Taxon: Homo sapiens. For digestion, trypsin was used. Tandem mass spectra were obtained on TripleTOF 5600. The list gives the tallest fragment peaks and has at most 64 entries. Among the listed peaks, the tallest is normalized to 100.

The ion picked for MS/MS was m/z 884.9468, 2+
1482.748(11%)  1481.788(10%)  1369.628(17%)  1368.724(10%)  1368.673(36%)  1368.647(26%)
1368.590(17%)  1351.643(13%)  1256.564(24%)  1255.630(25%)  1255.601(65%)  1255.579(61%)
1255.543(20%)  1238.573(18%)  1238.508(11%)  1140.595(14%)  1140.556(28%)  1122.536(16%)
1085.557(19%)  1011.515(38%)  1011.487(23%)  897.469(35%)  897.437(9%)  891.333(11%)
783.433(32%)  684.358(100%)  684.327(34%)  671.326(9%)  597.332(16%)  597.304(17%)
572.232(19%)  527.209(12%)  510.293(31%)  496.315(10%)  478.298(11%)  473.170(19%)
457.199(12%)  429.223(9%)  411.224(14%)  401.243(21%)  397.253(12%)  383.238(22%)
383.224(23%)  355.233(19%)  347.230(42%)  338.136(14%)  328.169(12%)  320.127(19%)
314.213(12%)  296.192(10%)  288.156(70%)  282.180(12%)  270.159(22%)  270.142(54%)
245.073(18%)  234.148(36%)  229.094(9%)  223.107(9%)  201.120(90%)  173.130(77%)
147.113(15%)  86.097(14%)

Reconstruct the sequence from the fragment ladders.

Neutral mass 1767.879 Da (precursor m/z 884.9468, 2+).

The y series is read from the C-terminus and starts from water plus a proton (19.018):
y1 147.113: +128.095 = K
y2 234.148: +87.035 = S
y3 347.230: +113.082 = L/I
y4 510.293: +163.063 = Y
y5 597.332: +87.039 = S
y6 684.358: +87.026 = S
y7 783.433: +99.075 = V
y8 897.469: +114.036 = N
y9 1011.515: +114.046 = N
y10 1140.556: +129.041 = E
y11 1255.579: +115.023 = D
y12 1368.673: +113.094 = L/I
MH+ minus the last y ion: 400.21 = a gap (residues unknown)

Start at 1.007 (a proton) and follow the b series from the N-terminus:
b2 201.120: +200.113 = possibly L/I + S, or T + V
b3 288.156: +87.036 = S
b4 401.243: +113.087 = L/I
b ion 1085.557: +684.314 = a gap (residues unknown)

From these steps alone: [200.113 Da]SLLDENNVSSYLSK. Each L may be isoleucine.

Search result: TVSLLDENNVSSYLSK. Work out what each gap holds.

200.113 = TV (calculated 200.116)
Total: 1767.889 Da calculated, 1767.879 Da from the precursor.

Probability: 99%
Peak identities: imm L/I = 86.097; y1 = 147.113; a2 = 173.130; b2 = 201.120; NN internal = 229.094; y2 = 234.148; b3-H2O = 270.142; b3 = 288.156; SSY-H2O internal = 320.127; SSY internal = 338.136; y3 = 347.230; b4-H2O = 383.224; b4 = 401.243; b5-H2O = 496.315; y4 = 510.293; y5 = 597.332; y6 = 684.358; y7 = 783.433; y8 = 897.469; y9 = 1011.515; b10 = 1085.557; y10-H2O = 1122.536; y10 = 1140.556; y11-NH3 = 1238.573; y11 = 1255.579; y12-NH3 = 1351.643; y12 = 1368.673